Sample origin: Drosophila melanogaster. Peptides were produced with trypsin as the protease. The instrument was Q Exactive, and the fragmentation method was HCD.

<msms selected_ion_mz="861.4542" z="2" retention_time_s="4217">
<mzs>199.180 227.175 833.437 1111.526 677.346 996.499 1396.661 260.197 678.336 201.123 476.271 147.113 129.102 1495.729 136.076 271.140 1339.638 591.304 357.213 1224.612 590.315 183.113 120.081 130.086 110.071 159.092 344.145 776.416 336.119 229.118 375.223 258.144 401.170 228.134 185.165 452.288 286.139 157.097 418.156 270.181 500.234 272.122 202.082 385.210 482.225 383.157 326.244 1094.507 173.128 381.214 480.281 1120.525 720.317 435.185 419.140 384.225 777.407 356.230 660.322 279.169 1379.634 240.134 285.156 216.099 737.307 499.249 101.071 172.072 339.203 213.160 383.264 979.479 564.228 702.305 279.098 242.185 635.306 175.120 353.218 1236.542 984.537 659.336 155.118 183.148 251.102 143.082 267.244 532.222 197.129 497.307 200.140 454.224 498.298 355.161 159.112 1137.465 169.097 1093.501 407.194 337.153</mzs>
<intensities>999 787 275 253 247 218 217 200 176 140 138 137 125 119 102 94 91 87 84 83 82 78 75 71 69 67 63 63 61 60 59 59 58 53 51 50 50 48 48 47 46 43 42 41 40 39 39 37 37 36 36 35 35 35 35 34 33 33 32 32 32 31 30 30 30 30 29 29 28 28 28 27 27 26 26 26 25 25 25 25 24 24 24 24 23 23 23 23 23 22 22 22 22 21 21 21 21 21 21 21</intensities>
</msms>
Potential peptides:
1. LIVGN[Deamidated]LDYGVSNTDIK, 99%
Modifications: deamidation on N5 | Elemental formula: C76H124N18O27 | Theoretical neutral mass: 1720.8883 Da | Error: +3.2 ppm | Explained intensity: 74% | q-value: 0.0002 | Residues whose order the peaks leave open: none
Ions assigned: 129.102 (y1-H2O+), 130.086 (y1-NH3+), 136.076 (imm(Y)), 147.113 (y1+), 157.097 (VG internal), 185.165 (IV-CO internal), 199.180 (a2+), 201.123 (N[Deamidated]L-CO internal), 202.082 (SN internal), 213.160 (IV internal), 216.099 (NT internal), 227.175 (b2+), 229.118 (N[Deamidated]L internal), 242.185 (y2-H2O+), 251.102 (DY-CO internal), 260.197 (y2+), 270.181 (IVG internal), 272.122 (VGN[Deamidated] internal), 279.098 (DY internal), 286.139 (GN[Deamidated]L internal), 326.244 (b3+), 336.119 (DYG internal), 344.145 (N[Deamidated]LD internal), 357.213 (y3-H2O+), 375.223 (y3+), 383.264 (b4+), 385.210 (IVGN[Deamidated] internal), 401.170 (GN[Deamidated]LD internal), 407.194 (YGVS internal), 418.156 (SNTD internal), 435.185 (DYGV internal), 476.271 (y4+), 480.281 (b5-H2O+), 590.315 (y5+), 659.336 (y6-H2O+), 660.322 (y6-NH3+), 677.346 (y6+), 776.416 (y7+), 833.437 (y8+), 979.479 (y9-NH3+), 996.499 (y9+), 1094.507 (y10-NH3+), 1111.526 (y10+), 1224.612 (y11+), 1339.638 (y12+), 1379.634 (y13-NH3+), 1396.661 (y13+), 1495.729 (y14+)